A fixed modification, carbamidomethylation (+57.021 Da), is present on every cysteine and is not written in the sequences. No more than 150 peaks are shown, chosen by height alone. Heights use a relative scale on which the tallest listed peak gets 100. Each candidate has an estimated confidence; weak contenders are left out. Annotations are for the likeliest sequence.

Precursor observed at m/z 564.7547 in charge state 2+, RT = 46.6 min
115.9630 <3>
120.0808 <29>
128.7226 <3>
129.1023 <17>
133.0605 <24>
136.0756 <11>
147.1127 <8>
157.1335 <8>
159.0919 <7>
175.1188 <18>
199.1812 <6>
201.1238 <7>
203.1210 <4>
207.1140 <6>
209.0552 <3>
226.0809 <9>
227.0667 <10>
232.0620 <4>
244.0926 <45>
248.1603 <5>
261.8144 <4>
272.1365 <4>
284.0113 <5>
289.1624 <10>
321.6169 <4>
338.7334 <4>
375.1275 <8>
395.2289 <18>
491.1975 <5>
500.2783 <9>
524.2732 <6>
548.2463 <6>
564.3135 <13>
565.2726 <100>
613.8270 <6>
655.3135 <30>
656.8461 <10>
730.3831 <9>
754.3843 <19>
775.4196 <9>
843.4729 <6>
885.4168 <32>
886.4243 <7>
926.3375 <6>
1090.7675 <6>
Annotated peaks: b2 at 244.0926, y7 at 885.4168, y5 at 655.3135, Imm-F at 120.0808, y6 at 754.3843, y3 at 395.2289, y1-H2O at 129.1023, b2-NH3 at 227.0667, b2-H2O at 226.0809, b3 at 375.1275, y1 at 147.1127, y7 isotope at 886.4243, y4 at 524.2732, int MVME at 491.1975, y2 at 248.1603
Leading candidate: DQMVMEFTK [0.99]
Elemental formula: C48H77N11O16S2
Calculated mass: 1127.4991 Da
Error: -3.8 ppm
Bond coverage: 7 of 8
Source protein: Cilia- and flagella-associated protein 45 (CFAP45, Q9UL16)
Residues: 337-345
Protein's organism: Homo sapiens
Residues the ladder does not order: D1-Q2

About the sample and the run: Source organism: Homo sapiens. Fragmented using HCD.